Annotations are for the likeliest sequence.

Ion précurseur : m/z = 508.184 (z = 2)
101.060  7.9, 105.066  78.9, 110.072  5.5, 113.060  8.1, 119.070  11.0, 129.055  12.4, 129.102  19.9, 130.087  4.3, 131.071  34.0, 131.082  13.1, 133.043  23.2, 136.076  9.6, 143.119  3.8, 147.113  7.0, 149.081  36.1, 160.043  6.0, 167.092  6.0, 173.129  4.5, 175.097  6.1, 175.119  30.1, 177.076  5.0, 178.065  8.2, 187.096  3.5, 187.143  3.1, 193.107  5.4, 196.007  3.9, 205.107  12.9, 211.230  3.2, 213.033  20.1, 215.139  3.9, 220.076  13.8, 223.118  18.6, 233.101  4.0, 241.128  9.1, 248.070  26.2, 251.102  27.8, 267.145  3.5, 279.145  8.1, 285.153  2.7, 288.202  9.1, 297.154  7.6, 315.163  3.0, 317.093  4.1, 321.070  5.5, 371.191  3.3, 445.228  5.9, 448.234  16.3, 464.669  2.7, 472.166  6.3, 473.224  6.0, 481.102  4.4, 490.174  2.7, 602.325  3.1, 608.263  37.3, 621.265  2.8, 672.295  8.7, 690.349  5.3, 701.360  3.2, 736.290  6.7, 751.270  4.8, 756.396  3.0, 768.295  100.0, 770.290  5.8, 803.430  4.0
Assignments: 133.04 immonium C(cam), 175.12 y1, 220.08 a2, 248.07 b2, 288.20 y2, 448.23 y3, 464.67 y6++, 481.10 C[Carbamidomethyl]C[Carbamidomethyl]C[Carbamidomethyl] internal, 608.26 y4, 751.27 y5-NH3, 768.30 y5
Putative peptide: SC[Carbamidomethyl]C[Carbamidomethyl]C[Carbamidomethyl]C[Carbamidomethyl]LR 99%
Mods: carbamidomethylation on C2, carbamidomethylation on C3, carbamidomethylation on C4 and carbamidomethylation on C5
Bond coverage: 6 of 6

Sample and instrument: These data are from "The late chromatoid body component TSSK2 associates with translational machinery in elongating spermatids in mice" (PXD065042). Taxon: Mus musculus. Conditions of this sample: strain: C57BL/6; material: testis lysate; treatment: anti-TSSK2 immunoprecipitation; extract: co-immunoprecipitation on Protein G beads. Protease: trypsin. Setup: Q Exactive HF, HCD.